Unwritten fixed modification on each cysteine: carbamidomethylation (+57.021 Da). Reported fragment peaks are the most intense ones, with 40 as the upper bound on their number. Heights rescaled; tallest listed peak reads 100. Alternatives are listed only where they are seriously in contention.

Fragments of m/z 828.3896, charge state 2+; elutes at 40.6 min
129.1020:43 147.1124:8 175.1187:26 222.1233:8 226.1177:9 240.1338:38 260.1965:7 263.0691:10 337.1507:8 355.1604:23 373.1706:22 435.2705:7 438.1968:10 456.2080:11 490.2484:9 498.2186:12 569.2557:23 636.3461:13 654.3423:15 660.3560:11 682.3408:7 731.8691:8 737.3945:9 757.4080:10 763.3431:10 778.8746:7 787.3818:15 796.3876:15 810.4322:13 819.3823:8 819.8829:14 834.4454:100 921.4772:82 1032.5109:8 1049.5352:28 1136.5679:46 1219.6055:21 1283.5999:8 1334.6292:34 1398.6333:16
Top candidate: EKDM[Oxidation]SQSPTSNFIR
Posterior probability: 99%
Modified residues: oxidation on M4 | Chemical formula: C68H110N20O26S | Calculated monoisotopic mass: 1654.7621 Da | Explained intensity: 70% | Cleavages seen: 10 of 13 | Species: Homo sapiens | Residues the ladder does not order: E1-K2, S10-N11, F12-I13
Assigned peaks: 175.12 (y1), 240.13 (b2-H2O), 263.07 (int DM[Oxidation]), 355.16 (b3-H2O), 373.17 (b3), 435.27 (y3), 456.21 (b4-CH4SO), 636.35 (y5), 737.39 (y6), 796.39 (prec-CH4SO(2+)), 819.38 (prec-H2O(2+)), 819.88 (prec-H2O(2+) isotope), 834.45 (y7), 921.48 (y8), 1032.51 (y9-NH3), 1049.54 (y9), 1136.57 (y10), 1219.61 (y11-CH4SO), 1283.60 (y11), 1334.63 (y12-CH4SO), 1398.63 (y12)

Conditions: Species of origin: Homo sapiens. Sample conditions: clinical group: histologically normal; time: adult; material: CD8+ T cells; extract: SDS-PAGE gel protein fractionation; method: gel fractionation, LTQ Orbitrap Elite; fraction: 04. Digestion of the proteins employed trypsin. MS2 fragmentation method: HCD.